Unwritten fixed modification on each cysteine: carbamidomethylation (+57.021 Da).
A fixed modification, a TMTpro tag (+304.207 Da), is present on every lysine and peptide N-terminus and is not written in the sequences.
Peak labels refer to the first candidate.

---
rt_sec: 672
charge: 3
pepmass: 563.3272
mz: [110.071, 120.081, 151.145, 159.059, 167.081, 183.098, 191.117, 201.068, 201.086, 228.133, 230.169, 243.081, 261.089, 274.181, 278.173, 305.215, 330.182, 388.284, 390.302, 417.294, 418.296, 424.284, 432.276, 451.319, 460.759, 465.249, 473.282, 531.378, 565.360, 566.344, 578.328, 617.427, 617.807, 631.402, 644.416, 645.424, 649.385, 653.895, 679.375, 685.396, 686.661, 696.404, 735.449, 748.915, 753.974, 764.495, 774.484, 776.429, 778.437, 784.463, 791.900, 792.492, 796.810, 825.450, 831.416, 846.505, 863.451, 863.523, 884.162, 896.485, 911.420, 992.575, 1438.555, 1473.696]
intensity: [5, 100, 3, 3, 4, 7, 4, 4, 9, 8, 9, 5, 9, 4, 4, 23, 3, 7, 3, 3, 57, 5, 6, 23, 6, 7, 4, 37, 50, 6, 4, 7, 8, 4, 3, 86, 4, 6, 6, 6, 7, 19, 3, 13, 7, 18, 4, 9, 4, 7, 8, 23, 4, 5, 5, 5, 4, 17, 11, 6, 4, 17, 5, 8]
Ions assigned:
451.319	y1 +K
565.360	y2 +N
696.404	y3 +M
825.450	y4 +E
896.485	y5 +A
418.296	b1 +L
531.378	b2 +L
645.424	b3 +N
792.492	b4 +F
863.523	b5 +A
992.575	b6 +E
679.375	y3-17
774.484	b4-18
846.505	b5-17
390.302	a1
617.427	a3
764.495	a4
201.086	int. AE
228.133	int. LN
243.081	int. EM-18
261.089	int. EM
120.081	imm. F
305.215	whole tag
Candidate peptides: {"LLNFAEMNK": 0.99}
PTMs: only the fixed ones
Chemical formula: C64[13C]14H128N14[15N]4O20S
Mass error: -1.6 ppm
Protein match: Vacuolar protein sorting-associated protein 35 (VPS35, Q96QK1)
Position in protein: 184-192
Order not shown by the fragments: none

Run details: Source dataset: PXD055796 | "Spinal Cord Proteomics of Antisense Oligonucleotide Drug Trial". Sampled organism(s): Homo sapiens. Conditions of this sample: run type: fraction series; material: spinal cord tissue; extract: high-pH reversed-phase peptide fraction; fraction: 28. The digestion used trypsin. The instrument was Orbitrap Astral, and the fragmentation method was HCD.